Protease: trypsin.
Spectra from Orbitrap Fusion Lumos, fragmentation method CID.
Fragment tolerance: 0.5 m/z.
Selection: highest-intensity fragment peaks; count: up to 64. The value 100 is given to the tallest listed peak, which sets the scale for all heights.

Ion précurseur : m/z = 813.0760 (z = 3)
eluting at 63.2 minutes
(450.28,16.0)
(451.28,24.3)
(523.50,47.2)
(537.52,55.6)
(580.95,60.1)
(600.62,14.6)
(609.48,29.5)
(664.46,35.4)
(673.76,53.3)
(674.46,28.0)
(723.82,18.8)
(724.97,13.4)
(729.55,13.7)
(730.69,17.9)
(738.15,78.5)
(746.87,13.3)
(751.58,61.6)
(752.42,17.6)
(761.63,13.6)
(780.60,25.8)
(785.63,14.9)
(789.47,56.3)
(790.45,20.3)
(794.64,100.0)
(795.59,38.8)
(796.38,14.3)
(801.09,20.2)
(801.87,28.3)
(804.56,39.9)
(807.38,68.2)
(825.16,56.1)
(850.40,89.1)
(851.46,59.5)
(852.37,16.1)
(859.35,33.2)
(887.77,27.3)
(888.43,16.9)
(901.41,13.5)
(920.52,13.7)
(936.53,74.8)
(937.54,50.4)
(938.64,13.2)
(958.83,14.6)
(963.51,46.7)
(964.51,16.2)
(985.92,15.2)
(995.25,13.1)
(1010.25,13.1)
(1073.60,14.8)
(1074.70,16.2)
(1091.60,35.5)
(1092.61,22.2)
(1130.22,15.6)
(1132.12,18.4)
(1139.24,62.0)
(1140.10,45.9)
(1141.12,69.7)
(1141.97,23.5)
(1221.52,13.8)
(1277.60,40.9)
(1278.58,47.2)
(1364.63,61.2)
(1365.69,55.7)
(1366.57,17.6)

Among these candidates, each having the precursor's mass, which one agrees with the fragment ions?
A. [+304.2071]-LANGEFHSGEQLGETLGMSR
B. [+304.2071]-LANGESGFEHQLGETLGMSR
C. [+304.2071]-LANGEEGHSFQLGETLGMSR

A

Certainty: 99%
Peak annotations: 794.64 -> b12++, 850.40 -> y8+, 738.15 -> b11++, 936.53 -> b6+, 807.38 -> p-H2O+++, 751.58 -> y14++, 1364.63 -> y13+, 580.95 -> b8++, 851.46 -> y8+ 13C, 789.47 -> b5+, 825.16 -> y15++, 1365.69 -> y13+ 13C, 673.76 -> b10++, 937.54 -> b6+ 13C, 963.51 -> y9+, 1277.60 -> y12+, 1091.60 -> y10+, 664.46 -> y6+, 609.48 -> b9++, 887.77 -> b14++, 1092.61 -> y10+ 13C, 790.45 -> b5+ 13C, 1132.12 -> b19++, 964.51 -> y9+ 13C, 450.28 -> y4+, 785.63 -> b12-H2O++, 1073.60 -> b7+